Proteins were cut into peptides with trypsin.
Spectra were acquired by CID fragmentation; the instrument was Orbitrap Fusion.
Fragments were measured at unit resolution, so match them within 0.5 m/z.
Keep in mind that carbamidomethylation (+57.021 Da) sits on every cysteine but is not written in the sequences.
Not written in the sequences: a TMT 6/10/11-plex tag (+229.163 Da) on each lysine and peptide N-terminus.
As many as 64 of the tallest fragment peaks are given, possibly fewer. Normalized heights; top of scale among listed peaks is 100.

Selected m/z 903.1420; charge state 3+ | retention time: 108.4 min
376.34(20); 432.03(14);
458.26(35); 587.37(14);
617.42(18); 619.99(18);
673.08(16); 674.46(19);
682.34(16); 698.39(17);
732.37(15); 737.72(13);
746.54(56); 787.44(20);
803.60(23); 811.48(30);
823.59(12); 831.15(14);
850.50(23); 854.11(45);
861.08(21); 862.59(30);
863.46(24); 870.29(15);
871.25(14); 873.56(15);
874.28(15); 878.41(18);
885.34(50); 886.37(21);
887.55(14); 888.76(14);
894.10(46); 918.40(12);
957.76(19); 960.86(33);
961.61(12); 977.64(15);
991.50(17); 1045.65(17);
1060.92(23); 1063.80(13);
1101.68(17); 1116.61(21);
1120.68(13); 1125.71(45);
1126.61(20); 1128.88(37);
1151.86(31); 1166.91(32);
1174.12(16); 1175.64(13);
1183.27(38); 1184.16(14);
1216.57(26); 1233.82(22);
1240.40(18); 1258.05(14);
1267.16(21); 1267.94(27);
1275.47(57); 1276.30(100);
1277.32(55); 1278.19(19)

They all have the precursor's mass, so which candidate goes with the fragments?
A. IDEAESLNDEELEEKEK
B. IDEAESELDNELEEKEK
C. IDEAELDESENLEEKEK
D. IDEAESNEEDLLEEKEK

A.

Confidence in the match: almost certain
Labelled peaks:
376.34: y1
862.59: y3
432.03: y3 2+
991.50: y4
1120.68: y5
1233.82: y6
617.42: y6 2+
746.54: y8 2+
861.08: y10 2+
960.86: y12 2+
1060.92: y14 2+
1125.71: y15 2+
1183.27: y16 2+
458.26: b2
587.37: b3
787.44: b5
874.28: b6
1101.68: b8
1216.57: b9
1166.91: b16 2+